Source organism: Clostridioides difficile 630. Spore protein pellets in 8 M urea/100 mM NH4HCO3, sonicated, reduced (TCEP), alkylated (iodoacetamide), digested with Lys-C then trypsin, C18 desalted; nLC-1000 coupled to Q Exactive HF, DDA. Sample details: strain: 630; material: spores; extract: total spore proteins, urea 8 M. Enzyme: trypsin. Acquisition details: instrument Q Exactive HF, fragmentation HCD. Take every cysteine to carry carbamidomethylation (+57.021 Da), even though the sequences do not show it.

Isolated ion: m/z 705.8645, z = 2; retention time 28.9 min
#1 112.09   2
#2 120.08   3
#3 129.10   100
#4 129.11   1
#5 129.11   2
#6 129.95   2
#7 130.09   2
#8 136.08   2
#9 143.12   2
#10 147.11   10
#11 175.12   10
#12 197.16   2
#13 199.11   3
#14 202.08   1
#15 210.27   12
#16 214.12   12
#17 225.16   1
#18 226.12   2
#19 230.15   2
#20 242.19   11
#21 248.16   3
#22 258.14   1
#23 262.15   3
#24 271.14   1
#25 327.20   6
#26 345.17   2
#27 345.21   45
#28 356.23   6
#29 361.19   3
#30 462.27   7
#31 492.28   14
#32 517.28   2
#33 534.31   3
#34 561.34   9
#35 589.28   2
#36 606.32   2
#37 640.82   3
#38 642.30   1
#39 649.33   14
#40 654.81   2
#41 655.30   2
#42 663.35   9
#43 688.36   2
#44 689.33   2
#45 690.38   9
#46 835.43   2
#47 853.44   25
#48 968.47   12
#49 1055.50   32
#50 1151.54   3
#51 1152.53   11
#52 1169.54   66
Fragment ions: {"112.09": "Imm-R-NH3", "129.11": "Imm-R", "136.08": "Imm-Y", "175.12": "y1", "202.08": "NS internal", "225.16": "b2-NH3", "242.19": "b2", "262.15": "y2", "356.23": "b3", "462.27": "y4", "561.34": "y5", "640.82": "y11-NH3++", "649.33": "y11++", "690.38": "y6", "835.43": "y7-H2O", "853.44": "y7", "968.47": "y8", "1055.50": "y9", "1151.54": "y10-H2O", "1169.54": "y10"}
Sequence: LKNSDYEVTVSR [very strong, 99%]
Formula: C60H99N17O22
Theoretical neutral mass: 1409.7151 Da
Error: -0.4 ppm
Intensity explained: 45%
Bonds covered: 10 of 11
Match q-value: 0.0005
Measured neutral mass: 1409.714 Da
Order not fixed by the main ion series: T9-V10